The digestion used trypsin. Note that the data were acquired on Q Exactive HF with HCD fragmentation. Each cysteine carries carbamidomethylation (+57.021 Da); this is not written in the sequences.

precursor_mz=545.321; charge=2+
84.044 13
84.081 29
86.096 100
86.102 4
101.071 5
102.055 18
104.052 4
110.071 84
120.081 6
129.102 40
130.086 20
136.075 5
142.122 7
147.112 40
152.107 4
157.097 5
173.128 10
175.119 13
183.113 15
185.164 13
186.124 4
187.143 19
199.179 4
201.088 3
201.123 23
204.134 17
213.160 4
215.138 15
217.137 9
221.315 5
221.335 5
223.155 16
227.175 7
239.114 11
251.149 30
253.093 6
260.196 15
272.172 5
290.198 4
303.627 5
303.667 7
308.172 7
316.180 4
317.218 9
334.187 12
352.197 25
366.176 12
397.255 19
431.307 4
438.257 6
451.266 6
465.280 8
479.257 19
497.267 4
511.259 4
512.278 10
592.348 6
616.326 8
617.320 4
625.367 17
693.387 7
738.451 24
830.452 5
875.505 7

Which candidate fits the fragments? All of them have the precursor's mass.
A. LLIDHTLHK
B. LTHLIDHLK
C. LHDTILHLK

Choice B, LTHLIDHLK.

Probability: 99%
Assignments: 84.081 = imm. K-NH3; 86.096 = imm. L/I; 110.071 = imm. H; 129.102 = y1-H2O; 130.086 = y1-NH3; 147.112 = y1; 187.143 = a2; 199.179 = int. LI-CO; 215.138 = b2; 223.155 = int. HL-CO; 227.175 = int. LI; 239.114 = int. TH; 251.149 = int. HL; 253.093 = int. DH; 260.196 = y2; 334.187 = b3-H2O; 352.197 = b3; 366.176 = int. IDH; 397.255 = y3; 438.257 = y7 2+; 465.280 = b4; 479.257 = int. HLID; 512.278 = y4; 625.367 = y5; 693.387 = b6; 738.451 = y6; 830.452 = b7; 875.505 = y7